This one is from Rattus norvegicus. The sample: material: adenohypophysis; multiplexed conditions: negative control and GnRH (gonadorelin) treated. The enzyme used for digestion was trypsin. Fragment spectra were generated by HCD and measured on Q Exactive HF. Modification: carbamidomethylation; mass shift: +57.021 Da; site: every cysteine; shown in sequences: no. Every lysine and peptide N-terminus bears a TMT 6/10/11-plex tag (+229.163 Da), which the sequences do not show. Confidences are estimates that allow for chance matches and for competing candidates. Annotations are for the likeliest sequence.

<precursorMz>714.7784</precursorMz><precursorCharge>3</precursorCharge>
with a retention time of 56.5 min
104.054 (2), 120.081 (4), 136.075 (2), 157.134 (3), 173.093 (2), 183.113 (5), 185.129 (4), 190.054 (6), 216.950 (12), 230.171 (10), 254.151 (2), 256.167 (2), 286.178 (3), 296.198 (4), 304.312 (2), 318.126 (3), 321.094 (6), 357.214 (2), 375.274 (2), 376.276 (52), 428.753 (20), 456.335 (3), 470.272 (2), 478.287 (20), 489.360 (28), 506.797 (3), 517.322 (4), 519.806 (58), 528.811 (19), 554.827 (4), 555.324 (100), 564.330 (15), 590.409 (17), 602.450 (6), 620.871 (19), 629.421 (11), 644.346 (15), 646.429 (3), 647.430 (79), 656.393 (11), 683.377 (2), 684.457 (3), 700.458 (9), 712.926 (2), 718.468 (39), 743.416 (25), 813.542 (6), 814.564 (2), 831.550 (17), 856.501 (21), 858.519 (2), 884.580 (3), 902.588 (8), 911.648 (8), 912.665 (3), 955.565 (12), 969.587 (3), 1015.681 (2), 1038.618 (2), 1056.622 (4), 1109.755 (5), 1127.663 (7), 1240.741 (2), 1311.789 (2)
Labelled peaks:
* 376.276 = y1
* 489.360 = y2
* 590.409 = y3
* 647.430 = y4
* 718.468 = y5
* 831.550 = y6
* 902.588 = y7
* 1015.681 = y8
* 700.458 = y12++
* 517.322 = b3
* 743.416 = b5
* 856.501 = b6
* 955.565 = b7
* 1056.622 = b8
* 1127.663 = b9
* 1240.741 = b10
* 1311.789 = b11
* 629.421 = y4-H2O
* 813.542 = y6-H2O
* 884.580 = y7-H2O
* 1038.618 = b8-H2O
* 157.134 = int(AL-CO)
* 173.093 = int(TA)
* 185.129 = int(AL)
* 256.167 = int(ALA)
* 286.178 = int(TAL)
* 357.214 = int(TALA)
* 230.171 = whole tag
Call: VTSPEIVTALAIAGTLK - 0.99
Chemical formula: C92[13C]8H174N20[15N]2O28; Mass error: +2.6 ppm; Intensity explained: 50%; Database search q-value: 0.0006; Protein: Aconitate hydratase, mitochondrial (Aco2, Q9ER34); Protein's organism: Rattus norvegicus; Peptide ends: one end was not made by the enzyme; Order not shown by the fragments: V1-S3, P4-E5